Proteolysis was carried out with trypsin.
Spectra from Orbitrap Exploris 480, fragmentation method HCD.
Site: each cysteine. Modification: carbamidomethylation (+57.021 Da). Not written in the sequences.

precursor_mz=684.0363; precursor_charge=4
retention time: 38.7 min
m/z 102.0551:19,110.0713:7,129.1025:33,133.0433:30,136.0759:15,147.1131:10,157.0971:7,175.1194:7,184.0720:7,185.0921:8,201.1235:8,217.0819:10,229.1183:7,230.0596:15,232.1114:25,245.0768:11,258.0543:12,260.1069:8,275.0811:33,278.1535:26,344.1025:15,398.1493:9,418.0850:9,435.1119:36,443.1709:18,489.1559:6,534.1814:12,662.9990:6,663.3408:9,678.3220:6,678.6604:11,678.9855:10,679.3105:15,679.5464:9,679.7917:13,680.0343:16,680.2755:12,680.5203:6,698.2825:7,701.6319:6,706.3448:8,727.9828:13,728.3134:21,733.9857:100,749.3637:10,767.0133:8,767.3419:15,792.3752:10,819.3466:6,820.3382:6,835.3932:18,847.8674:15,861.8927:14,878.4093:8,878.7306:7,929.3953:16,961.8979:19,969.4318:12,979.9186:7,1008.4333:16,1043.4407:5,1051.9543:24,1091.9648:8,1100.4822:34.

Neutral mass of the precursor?
Multiplying (m/z − 1.00728) by 4 gives a neutral mass of 2732.116 Da.

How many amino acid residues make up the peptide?
Residue count: 22.

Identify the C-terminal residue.
K (lysine).

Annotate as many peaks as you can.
[(733.9857, "y18^3+"), (435.1119, "b3"), (1100.4822, "y18^2+"), (275.0811, "b2"), (129.1025, "y1-18"), (133.0433, "a1"), (278.1535, "y2"), (232.1114, "int CV-28"), (1051.9543, "y17^2+"), (102.0551, "imm(E)"), (1008.4333, "y16^2+"), (929.3953, "y14^2+"), (136.0759, "imm(Y)"), (767.3419, "y19^3+ isotope"), (847.8674, "y13^2+"), (969.4318, "y7"), (534.1814, "b4"), (258.0543, "b2-17"), (147.1131, "y1"), (418.0850, "b3-17"), (260.1069, "int CV"), (1091.9648, "y18-17^2+"), (767.0133, "y19^3+"), (185.0921, "int PS"), (698.2825, "y10^2+"), (157.0971, "int PS-28"), (110.0713, "imm(H)"), (979.9186, "y15^2+"), (819.3466, "y12^2+"), (701.6319, "y17^3+"), (1043.4407, "y17-17^2+")]

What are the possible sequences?
CNCVPSGTYGNKHECPCYRDMK (confidence 0.99)

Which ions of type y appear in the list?
y1, y2, y7, y10, y12, y13, y14, y15, y16, y17, y18 and y19.

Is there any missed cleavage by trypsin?
2: after K12 and R19.

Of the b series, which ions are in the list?
b2, b3 and b4.